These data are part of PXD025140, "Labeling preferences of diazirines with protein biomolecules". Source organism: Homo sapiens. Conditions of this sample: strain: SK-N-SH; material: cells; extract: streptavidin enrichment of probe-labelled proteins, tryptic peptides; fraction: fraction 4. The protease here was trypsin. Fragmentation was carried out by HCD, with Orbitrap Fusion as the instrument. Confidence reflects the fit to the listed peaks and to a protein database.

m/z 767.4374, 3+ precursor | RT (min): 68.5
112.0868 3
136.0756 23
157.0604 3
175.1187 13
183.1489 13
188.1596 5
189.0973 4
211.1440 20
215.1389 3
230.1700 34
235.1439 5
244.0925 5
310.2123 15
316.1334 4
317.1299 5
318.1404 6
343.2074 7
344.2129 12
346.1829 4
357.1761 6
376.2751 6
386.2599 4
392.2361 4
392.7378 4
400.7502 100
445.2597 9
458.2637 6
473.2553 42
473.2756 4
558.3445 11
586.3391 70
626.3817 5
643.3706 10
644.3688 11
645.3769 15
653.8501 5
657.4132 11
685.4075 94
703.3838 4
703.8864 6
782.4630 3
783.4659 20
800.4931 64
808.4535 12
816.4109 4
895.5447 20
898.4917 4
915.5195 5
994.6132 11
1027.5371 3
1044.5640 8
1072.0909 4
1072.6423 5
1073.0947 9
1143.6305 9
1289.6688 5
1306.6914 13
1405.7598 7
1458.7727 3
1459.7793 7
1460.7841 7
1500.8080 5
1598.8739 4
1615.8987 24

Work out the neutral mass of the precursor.
2299.290 Da, from (m/z − 1.00728) × 3.

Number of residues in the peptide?
A total of 16 residues.

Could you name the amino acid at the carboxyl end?
Arginine, written R.

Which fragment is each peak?
imm(R-NH3) 112.09
imm(Y) 136.08
y1 175.12
PL-CO internal 183.15
PL internal 211.14
whole tag 230.17
LVP internal 310.21
b1 344.21
y3 346.18
y5-NH3++ 392.24
y5-NH3++ 13C 392.74
y5++ 400.75
a2 445.26
y6++ 458.26
b2 473.26
PLVY internal 473.28
a3 558.34
b3 586.34
PK(+229.16)GN internal 626.38
y9++ 653.85
a4 657.41
b4 685.41
y10++ 703.38
y10++ 13C 703.89
b5 782.46
y5-NH3 783.47
y5 800.49
y12++ 808.45
b6 895.54
y6-NH3 898.49
y6 915.52
b7 994.61
y7-NH3 1027.54
y7 1044.56
y8 1143.63
y9-NH3 1289.67
y9 1306.69
y10 1405.76
b11 1500.81
y12-NH3 1598.87
y12 1615.90

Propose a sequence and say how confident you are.
(+229.16)-NELVPLVYVEDPK(+229.16)GNR
Certainty: confident

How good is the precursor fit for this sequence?
Calc. m/z 767.4387, error -1.7 ppm.

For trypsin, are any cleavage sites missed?
1, located after K13.

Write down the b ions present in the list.
b1, b2, b3, b4, b5, b6, b7 and b11.